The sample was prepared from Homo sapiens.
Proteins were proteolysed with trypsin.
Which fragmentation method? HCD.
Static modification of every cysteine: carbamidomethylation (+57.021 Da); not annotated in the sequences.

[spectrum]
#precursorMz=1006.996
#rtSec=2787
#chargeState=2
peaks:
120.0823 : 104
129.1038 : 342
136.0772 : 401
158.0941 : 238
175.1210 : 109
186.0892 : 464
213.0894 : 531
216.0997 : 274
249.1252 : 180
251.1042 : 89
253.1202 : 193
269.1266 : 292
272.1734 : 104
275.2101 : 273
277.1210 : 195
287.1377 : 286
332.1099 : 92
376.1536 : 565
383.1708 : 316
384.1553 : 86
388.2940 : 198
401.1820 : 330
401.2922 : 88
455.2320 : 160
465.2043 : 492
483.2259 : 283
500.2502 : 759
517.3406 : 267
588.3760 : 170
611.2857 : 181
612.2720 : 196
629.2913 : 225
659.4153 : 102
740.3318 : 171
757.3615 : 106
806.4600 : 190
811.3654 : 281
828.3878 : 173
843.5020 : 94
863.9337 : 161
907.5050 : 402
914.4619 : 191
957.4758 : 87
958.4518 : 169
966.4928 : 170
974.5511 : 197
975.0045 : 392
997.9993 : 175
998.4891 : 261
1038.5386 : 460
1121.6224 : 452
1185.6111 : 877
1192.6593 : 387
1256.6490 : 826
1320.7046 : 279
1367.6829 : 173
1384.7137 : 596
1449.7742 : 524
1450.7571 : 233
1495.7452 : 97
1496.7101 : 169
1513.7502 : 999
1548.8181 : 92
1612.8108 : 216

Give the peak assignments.
275.21 -> y2 +KK | 388.29 -> y3 +I | 517.34 -> y4 +E | 588.38 -> y5 +A | 659.42 -> y6 +A | 806.46 -> y7 +M(ox) | 907.51 -> y8 +T | 1038.54 -> y9 +M | 1185.61 -> y10 +F | 1256.65 -> y11 +A | 1384.71 -> y12 +Q | 1513.75 -> y13 +E | 1612.81 -> y14 +V | 863.93 -> y15 2+ +N | 914.46 -> y16 2+ +T | 186.09 -> b2 +NA | 287.14 -> b3 +T | 401.18 -> b4 +N | 500.25 -> b5 +V | 629.29 -> b6 +E | 757.36 -> b7 +Q | 828.39 -> b8 +A | 129.10 -> y1-H2O | 843.50 -> y8-CH4SO | 1320.70 -> y12-CH4SO | 1367.68 -> y12-NH3 | 1495.75 -> y13-H2O | 1496.71 -> y13-NH3 | 1548.82 -> y14-CH4SO | 269.13 -> b3-H2O | 383.17 -> b4-H2O | 384.16 -> b4-NH3 | 483.23 -> b5-NH3 | 611.29 -> b6-H2O | 612.27 -> b6-NH3 | 740.33 -> b7-NH3 | 811.37 -> b8-NH3 | 158.09 -> a2 | 975.00 -> parent-CH4SO 2+ | 998.00 -> parent-H2O 2+ | 998.49 -> parent-NH3 2+ | 216.10 -> internal TN | 120.08 -> immonium F

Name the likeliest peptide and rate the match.
NATNVEQAFMTM(ox)AAEIKK
Probability correct: 99%